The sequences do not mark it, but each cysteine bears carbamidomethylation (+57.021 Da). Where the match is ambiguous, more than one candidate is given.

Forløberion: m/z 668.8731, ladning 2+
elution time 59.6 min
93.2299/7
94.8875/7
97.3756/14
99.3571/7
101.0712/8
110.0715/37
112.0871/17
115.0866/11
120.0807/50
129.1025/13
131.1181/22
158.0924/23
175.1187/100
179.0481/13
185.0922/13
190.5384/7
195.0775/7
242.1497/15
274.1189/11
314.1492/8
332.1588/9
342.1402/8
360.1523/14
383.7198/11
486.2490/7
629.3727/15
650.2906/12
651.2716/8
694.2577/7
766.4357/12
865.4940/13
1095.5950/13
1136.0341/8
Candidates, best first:
#1 LQTEVHQVNIR - 0.99
Modified residues: none
Molecular formula: C57H97N19O18
Monoisotopic mass: 1335.7259 Da
Mass error: +4.3 ppm
Matched intensity: 50%
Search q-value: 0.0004
Protein: Intraflagellar transport protein 25 (IFT25, B8LIX8)
Protein's organism: Chlamydomonas reinhardtii
Residues whose order the peaks leave open: L1-Q2, T3-E4, Q7-I10
Labelled peaks: 101.0712 imm Q; 110.0715 imm H; 112.0871 imm R-NH3; 158.0924 y1-NH3; 175.1187 y1; 242.1497 b2; 383.7198 y6++; 629.3727 y5; 766.4357 y6; 865.4940 y7; 1095.5950 y9

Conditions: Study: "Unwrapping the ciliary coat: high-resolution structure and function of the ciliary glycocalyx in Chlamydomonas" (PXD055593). Sample species: Chlamydomonas reinhardtii. Experimental condition: strain: M32; genotype: wild type; material: isolated cilia. Enzymatic digestion was performed using trypsin. These are HCD spectra acquired on Q Exactive HF.